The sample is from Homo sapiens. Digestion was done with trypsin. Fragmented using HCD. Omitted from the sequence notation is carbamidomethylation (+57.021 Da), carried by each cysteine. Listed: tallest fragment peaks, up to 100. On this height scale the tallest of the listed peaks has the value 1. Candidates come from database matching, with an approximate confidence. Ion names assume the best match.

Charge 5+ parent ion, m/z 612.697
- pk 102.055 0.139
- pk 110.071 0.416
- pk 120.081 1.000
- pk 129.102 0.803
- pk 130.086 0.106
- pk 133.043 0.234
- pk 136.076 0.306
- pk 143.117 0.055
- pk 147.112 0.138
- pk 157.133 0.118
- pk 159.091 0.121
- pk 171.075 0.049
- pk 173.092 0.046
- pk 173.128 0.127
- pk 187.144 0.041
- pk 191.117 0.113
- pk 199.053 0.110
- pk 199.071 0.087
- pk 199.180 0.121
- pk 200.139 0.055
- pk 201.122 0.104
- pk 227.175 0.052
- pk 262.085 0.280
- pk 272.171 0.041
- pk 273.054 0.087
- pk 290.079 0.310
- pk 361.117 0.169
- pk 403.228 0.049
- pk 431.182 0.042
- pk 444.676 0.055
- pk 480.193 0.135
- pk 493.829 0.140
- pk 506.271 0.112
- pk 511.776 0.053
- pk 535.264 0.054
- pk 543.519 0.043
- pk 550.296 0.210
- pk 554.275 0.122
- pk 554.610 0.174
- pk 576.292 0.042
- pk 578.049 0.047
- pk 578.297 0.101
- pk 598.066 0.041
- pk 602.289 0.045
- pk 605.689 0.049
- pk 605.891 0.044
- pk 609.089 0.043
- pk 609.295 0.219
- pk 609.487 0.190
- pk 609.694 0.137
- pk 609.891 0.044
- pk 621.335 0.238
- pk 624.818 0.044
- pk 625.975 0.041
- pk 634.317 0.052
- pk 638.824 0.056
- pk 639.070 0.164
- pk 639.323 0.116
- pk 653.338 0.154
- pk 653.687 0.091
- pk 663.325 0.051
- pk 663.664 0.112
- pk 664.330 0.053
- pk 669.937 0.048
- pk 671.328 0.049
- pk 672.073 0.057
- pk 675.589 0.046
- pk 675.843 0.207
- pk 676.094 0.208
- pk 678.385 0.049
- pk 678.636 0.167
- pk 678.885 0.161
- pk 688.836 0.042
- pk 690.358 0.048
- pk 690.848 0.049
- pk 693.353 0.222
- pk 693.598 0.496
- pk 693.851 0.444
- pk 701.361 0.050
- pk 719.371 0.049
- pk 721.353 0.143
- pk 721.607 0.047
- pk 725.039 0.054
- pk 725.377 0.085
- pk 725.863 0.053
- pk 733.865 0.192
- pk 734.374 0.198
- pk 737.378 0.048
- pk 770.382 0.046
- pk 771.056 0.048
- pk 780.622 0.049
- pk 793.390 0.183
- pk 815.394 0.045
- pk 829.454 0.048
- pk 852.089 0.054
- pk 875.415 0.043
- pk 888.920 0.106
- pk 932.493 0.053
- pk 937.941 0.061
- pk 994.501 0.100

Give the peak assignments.
* 147.112 = y1
* 403.228 = y4
* 550.296 = y5
* 621.335 = y6
* 511.776 = y9^2
* 576.292 = y10^2
* 690.358 = y12^2
* 733.865 = y13^2
* 535.264 = y14^3
* 554.275 = y15^3
* 937.941 = y17^2
* 994.501 = y18^2
* 663.325 = y18^3
* 770.382 = y21^3
* 290.079 = b2
* 361.117 = b3
* 444.676 = b7^2
* 480.193 = b8^2
* 129.102 = y1-H2O
* 130.086 = y1-NH3
* 200.139 = y2-H2O
* 201.122 = y2-NH3
* 793.390 = y14-H2O^2
* 133.043 = a1
* 262.085 = a2
* 609.089 = p-H2O^5
* 609.295 = p-NH3^5
* 102.055 = imm(E)
* 110.071 = imm(H)
* 120.081 = imm(F)
* 159.091 = imm(W)
* 554.610 = y15^3 M+1
* 663.664 = y18^3 M+1

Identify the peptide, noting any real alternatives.
CEAFGWHAIIVDGHSVEELCKAFGQAK 0.99

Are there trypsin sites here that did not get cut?
Missed cleavage count: 1; located after K21.